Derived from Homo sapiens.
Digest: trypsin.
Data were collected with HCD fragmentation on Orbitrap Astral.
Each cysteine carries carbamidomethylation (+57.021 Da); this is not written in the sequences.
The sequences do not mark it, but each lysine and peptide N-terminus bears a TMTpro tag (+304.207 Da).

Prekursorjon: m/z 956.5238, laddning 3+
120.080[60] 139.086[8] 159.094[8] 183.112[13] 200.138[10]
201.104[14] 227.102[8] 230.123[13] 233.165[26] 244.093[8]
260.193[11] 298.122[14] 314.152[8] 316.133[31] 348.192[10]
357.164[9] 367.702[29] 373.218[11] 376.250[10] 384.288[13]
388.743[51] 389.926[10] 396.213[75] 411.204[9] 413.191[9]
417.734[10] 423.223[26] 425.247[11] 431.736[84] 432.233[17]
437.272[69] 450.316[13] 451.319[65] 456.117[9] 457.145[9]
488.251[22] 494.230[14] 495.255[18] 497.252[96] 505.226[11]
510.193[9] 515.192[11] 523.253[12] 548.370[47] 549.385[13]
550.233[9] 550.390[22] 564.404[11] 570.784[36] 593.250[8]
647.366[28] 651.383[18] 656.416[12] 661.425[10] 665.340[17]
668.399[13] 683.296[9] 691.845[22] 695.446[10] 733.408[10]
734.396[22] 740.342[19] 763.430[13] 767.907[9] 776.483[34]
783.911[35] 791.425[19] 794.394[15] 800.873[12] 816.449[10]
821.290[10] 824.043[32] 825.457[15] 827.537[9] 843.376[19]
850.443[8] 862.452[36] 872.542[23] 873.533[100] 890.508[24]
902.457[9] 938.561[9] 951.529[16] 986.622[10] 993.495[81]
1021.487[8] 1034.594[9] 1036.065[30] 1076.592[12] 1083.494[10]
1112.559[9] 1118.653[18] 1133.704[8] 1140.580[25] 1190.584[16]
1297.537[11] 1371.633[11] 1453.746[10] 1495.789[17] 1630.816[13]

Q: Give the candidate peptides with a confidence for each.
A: GTEAAGAMFLEAIPMSIPPEVK
Probability correct: 0.99

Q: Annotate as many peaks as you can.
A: [(120.080, "Imm-F"), (298.122, "internal-PMS-H2O"), (316.133, "internal-PMS"), (388.743, "y4 2+"), (423.223, "internal-PPEV"), (437.272, "y5 2+"), (451.319, "y1"), (550.390, "y2"), (651.383, "y9 2+"), (661.425, "y3-H2O"), (734.396, "b5"), (763.430, "a6"), (776.483, "y4"), (791.425, "b6"), (862.452, "b7"), (873.533, "y5"), (986.622, "y6"), (993.495, "b8"), (1140.580, "b9"), (1453.746, "b12")]

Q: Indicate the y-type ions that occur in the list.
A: y1, y2, y4, y5, y6 and y9.

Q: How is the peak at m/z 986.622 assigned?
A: The ion observed at m/z 986.622 is y6. It represents the last 6 residues (IPPEVK), charge 1+.

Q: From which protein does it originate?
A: Alpha-1-antitrypsin (SERPINA1, P01009), residues 368 to 389.